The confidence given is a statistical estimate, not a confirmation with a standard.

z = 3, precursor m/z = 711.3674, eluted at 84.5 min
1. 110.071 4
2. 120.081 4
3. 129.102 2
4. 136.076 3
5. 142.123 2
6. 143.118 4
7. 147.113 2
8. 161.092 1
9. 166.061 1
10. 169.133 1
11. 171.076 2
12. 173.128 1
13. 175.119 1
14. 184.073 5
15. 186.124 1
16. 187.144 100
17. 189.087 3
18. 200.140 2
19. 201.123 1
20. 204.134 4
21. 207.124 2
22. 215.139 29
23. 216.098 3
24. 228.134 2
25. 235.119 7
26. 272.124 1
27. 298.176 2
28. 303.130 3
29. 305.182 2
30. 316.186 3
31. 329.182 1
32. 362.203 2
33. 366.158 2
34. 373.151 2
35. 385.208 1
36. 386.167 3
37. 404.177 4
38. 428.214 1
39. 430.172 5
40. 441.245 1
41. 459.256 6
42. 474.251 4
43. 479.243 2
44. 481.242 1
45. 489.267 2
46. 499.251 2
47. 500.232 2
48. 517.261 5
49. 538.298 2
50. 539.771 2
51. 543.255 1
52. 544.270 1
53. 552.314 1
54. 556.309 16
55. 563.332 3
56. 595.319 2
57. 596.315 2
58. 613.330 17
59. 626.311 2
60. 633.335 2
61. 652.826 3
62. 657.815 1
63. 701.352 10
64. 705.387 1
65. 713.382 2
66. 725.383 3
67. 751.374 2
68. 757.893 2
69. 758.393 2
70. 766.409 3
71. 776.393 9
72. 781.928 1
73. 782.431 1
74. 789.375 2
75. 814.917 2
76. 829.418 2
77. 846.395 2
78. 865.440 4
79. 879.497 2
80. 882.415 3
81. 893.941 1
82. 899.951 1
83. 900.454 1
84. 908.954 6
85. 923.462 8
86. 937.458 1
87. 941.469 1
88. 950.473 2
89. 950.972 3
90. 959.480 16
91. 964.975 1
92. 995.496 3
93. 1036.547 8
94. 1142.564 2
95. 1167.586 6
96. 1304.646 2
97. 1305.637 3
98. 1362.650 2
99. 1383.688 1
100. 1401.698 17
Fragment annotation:
- 147.113: y1+ +K
- 204.134: y2+ +G
- 305.182: y3+ +T
- 362.203: y4+ +G
- 459.256: y5+ +P
- 556.309: y6+ +P
- 613.330: y7+ +G
- 776.393: y8+ +Y
- 923.462: y9+ +F
- 1036.547: y10+ +L
- 1167.586: y11+ +M
- 1304.646: y12+ +H
- 652.826: y12++
- 1401.698: y13+ +P
- 701.352: y13++
- 757.893: y14++ +L
- 814.917: y15++ +N
- 865.440: y16++ +T
- 908.954: y17++ +S
- 959.480: y18++ +T
- 215.139: b2+ +TL
- 316.186: b3+ +T
- 964.975: b18++
- 129.102: y1-H2O+
- 186.124: y2-H2O+
- 441.245: y5-H2O+
- 538.298: y6-H2O+
- 595.319: y7-H2O+
- 1383.688: y13-H2O+
- 899.951: y17-H2O++
- 950.473: y18-H2O++
- 950.972: y18-NH3++
- 298.176: b3-H2O+
- 385.208: b4-H2O+
- 713.382: b7-H2O+
- 474.251: b9-H2O++
- 539.771: b10-H2O++
- 751.374: b13-H2O++
- 187.144: a2+
- 161.092: internal TS-CO
- 171.076: internal TS-H2O
- 189.087: internal TS
- 200.140: internal NL-CO
- 207.124: internal PH-CO
- 216.098: internal TN
- 228.134: internal NL
- 235.119: internal PH
- 303.130: internal STN
- 329.182: internal TNL
- 366.158: internal PHM
- 404.177: internal TSTN
- 479.243: internal LPHM
- 481.242: internal LFYG
- 626.311: internal PHMLF
- 789.375: internal PHMLFY
- 110.071: immonium H
- 120.081: immonium F
- 136.076: immonium Y
- 758.393: y14++ iso1
- 900.454: y17-H2O++ iso1
Best candidate: TLTSTNLPHMLFYGPPGTGK 99%
PTMs: none
Precursor mass error: +1.5 ppm
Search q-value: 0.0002
Residues the ladder does not order: T1-L2

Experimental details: In terms of species, the sample is from Phaffia rhodozyma. The sample: strain: CBS 6938; material: cells; time: 12 h culture; extract: K-ε-GG ubiquitin remnant peptide enrichment. Proteins were subjected to digestion with trypsin. How were the spectra acquired? On Q Exactive HF-X, using HCD.